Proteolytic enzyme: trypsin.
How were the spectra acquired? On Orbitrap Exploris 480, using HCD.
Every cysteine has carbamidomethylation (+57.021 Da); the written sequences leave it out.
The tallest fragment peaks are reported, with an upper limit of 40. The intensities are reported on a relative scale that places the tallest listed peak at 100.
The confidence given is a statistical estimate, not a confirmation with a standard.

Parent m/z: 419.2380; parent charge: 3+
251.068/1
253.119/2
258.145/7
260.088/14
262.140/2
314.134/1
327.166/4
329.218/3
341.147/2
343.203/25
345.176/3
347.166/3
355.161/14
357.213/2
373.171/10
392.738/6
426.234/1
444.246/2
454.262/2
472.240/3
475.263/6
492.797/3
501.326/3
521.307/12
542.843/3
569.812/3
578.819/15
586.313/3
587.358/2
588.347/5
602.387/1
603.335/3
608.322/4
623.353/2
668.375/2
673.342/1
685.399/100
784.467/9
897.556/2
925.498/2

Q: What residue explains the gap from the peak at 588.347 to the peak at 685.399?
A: Here the gap is 97.052, a match for proline (P) with its residue mass of 97.053.

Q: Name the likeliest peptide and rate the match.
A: {"VDGSLVPLKDGR": "99%"}

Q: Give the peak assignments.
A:
  685.399 y6
  343.203 y6++
  578.819 y11++
  260.088 int. DGS
  521.307 y10++
  373.171 int. DGSL
  784.467 y7
  258.145 int. GSL
  475.263 y4
  392.738 y7++
  588.347 y5
  472.240 b5
  569.812 y11-H2O++
  347.166 y3
  492.797 y9++
  357.213 int. LKD
  444.246 a5
  668.375 y6-NH3
  897.556 y8
  341.147 b4-H2O

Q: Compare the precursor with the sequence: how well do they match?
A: By calculation the m/z is 419.2383, which means an error of -0.8 ppm.